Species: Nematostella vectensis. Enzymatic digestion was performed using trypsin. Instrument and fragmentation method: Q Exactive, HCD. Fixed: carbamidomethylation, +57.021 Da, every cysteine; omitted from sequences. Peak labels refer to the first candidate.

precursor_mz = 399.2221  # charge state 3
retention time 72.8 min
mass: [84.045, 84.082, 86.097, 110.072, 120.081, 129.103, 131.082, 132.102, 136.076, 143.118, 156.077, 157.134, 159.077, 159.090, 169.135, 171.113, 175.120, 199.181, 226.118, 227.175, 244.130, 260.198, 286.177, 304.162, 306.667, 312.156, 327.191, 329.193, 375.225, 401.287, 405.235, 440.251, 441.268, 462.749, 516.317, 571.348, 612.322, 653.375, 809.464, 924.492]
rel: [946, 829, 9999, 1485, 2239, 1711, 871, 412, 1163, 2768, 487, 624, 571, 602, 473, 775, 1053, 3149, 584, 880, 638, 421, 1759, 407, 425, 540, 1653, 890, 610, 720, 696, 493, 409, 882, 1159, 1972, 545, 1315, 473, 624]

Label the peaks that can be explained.
y1 +R 175.12
y3 +IL 401.29
y4 +D 516.32
y5 +H 653.38
y5^2 327.19
y7 +GV 809.46
y7^2 405.24
y8 +D 924.49
y8^2 462.75
b2 +TG 159.08
a2 131.08
internal GI-CO 143.12
internal GI 171.11
internal IL-CO 199.18
internal IL 227.18
imm. L/I 86.10
imm. H 110.07

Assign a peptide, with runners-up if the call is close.
TGIDGVHDILR (firm, 99%)

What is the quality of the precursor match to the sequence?
Error +7.3 ppm vs. calculated m/z 399.2192.

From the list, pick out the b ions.
b2.